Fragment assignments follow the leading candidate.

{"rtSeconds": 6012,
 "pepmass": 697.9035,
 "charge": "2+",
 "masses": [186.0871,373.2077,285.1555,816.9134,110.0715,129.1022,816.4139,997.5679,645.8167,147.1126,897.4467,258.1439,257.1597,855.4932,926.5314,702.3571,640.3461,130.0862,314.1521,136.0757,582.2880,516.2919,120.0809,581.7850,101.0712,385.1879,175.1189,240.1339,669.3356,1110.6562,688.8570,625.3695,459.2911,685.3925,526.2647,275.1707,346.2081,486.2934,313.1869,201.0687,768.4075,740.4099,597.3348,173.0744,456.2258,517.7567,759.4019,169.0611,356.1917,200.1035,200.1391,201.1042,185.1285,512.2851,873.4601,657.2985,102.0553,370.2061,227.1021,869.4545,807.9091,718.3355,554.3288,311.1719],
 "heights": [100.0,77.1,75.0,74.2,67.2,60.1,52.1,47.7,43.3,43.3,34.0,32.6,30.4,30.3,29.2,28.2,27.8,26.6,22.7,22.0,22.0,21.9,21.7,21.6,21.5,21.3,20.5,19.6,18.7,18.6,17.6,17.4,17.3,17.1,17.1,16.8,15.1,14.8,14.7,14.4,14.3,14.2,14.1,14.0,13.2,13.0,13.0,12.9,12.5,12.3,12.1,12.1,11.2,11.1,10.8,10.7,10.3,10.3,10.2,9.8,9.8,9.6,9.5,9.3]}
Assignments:
ion	m/z
y1	147.11
y3	373.21
y4	486.29
y6	685.39
y8	855.49
y9	926.53
y10	997.57
y11	1110.66
b2	186.09
b3	285.16
b7	597.33
y1-H2O	129.10
y1-NH3	130.09
y2-H2O	258.14
b2-NH3	169.06
a3	257.16
int. AAG	200.10
int. LAQ	313.19
int. GLAQ	370.21
Imm-Q	101.07
Assignment: ANVIAAGLAQIPQ[Deamidated]K, probability 70%; or anything else, probability 30%
Neutral mass: 1393.792 Da

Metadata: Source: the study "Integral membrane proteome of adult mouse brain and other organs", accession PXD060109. Source organism: Mus musculus. Protease: trypsin.